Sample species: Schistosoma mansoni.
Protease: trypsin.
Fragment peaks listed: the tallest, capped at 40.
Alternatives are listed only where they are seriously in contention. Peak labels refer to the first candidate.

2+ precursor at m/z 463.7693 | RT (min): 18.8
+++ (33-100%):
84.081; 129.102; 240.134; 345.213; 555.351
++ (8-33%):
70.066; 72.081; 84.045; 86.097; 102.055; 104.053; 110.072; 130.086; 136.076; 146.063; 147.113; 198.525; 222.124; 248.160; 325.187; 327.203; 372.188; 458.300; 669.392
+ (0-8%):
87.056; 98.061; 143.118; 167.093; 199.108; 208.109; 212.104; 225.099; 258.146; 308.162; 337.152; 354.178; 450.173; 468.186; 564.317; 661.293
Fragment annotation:
- 147.113: y1
- 248.160: y2
- 345.213: y3
- 458.300: y4
- 555.351: y5
- 669.392: y6
- 258.146: b2
- 372.188: b3
- 129.102: y1-H2O
- 130.086: y1-NH3
- 327.203: y3-H2O
- 240.134: b2-H2O
- 354.178: b3-H2O
- 564.317: b5-H2O
- 102.055: a1
- 199.108: internal-PT
- 212.104: internal-NP
- 325.187: internal-NPL
- 70.066: P immonium
- 84.045: E-H2O immonium
- 84.081: K-NH3 immonium
- 86.097: L/I immonium
- 87.056: N immonium
Potential peptides:
1. EKNPLPTK (prob. 99%)
Mods: none
Monoisotopic mass: 925.5233 Da
Matched intensity: 75%
Observed mass: 925.524 Da
Order not fixed by the main ion series: E1-K2